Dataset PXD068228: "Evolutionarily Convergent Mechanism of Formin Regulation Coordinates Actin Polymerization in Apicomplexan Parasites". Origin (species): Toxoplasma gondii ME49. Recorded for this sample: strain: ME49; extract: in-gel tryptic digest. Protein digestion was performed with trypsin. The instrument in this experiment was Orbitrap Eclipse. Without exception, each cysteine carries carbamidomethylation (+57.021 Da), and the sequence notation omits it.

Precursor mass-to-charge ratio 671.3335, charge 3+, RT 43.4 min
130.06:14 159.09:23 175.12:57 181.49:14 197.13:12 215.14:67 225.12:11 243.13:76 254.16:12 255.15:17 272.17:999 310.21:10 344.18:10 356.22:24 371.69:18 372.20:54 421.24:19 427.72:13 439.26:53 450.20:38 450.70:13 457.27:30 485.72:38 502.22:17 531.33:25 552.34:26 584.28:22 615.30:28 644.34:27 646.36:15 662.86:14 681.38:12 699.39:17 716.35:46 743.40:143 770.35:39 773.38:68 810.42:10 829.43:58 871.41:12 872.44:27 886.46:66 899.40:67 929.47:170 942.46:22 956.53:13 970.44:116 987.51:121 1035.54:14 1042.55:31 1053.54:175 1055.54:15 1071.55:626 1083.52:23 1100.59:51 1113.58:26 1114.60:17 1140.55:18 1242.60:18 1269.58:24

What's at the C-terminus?
R, that is, arginine.

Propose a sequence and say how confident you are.
GRPSEGWEAIGEPDEVKR, probability 99%

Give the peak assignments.
159.09 is W immonium, 175.12 is y1, 372.20 is y6 2+, 427.72 is y7-H2O 2+, 450.20 is b8 2+, 485.72 is b9 2+, 531.33 is y4, 584.28 is b6, 646.36 is y5, 743.40 is y6, 770.35 is b7, 871.41 is a8, 872.44 is y7, 899.40 is b8, 929.47 is y8, 970.44 is b9, 1042.55 is y9, 1083.52 is b10, 1113.58 is y10, 1140.55 is b11, 1269.58 is b12
Likely interfering peptide: ELLTLEEKDPR [z=2] - 243.13 is b2, 272.17 is y2, 356.22 is b3, 457.27 is b4, 644.34 is y5, 699.39 is b6, 773.38 is y6, 886.46 is y7, 956.53 is b8, 987.51 is y8, 1071.55 is b9, 1100.59 is y9